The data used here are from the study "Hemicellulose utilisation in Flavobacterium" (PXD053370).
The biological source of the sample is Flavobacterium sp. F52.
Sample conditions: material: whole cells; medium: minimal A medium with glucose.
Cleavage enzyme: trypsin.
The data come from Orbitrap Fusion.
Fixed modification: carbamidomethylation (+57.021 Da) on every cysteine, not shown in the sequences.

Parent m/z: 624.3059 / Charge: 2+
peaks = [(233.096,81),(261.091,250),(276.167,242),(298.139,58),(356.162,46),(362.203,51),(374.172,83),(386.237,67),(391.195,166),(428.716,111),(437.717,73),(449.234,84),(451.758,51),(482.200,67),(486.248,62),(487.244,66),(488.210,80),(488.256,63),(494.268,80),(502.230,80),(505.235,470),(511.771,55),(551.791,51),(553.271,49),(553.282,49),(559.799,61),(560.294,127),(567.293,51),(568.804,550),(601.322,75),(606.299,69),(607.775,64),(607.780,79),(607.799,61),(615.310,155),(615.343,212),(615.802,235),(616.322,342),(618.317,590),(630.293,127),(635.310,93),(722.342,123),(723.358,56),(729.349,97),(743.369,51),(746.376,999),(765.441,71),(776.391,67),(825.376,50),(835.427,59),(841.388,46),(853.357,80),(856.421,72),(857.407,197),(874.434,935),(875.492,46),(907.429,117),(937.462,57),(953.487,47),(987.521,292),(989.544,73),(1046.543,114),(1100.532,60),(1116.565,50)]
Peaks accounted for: 276.167 y2 +TR; 391.195 y3 +D; 505.235 y4 +N; 618.317 y5 +I; 746.376 y6 +Q; 874.434 y7 +Q; 437.717 y7(2+); 987.521 y8 +I; 494.268 y8(2+); 1116.565 y9 +E; 261.091 b2 +ME; 374.172 b3 +I; 502.230 b4 +Q; 630.293 b5 +Q; 743.369 b6 +I; 857.407 b7 +N; 488.210 y4-NH3; 729.349 y6-NH3; 856.421 y7-H2O; 428.716 y7-H2O(2+); 356.162 b3-H2O; 233.096 a2; 615.310 precursor-H2O(2+); 615.802 precursor-NH3(2+)
Suggested sequence: MEIQQINDTR (0.99)
Calculated monoisotopic mass: 1246.5976 Da
Intensity explained: 61%
Precursor neutral mass: 1246.597 Da
Order not fixed by the main ion series: T9-R10
Further peaks fit a co-eluting peptide: KGEVISWSSAGK (2+), giving 362.203 y4; 449.234 y5; 635.310 y6; 722.342 y7; 835.427 y8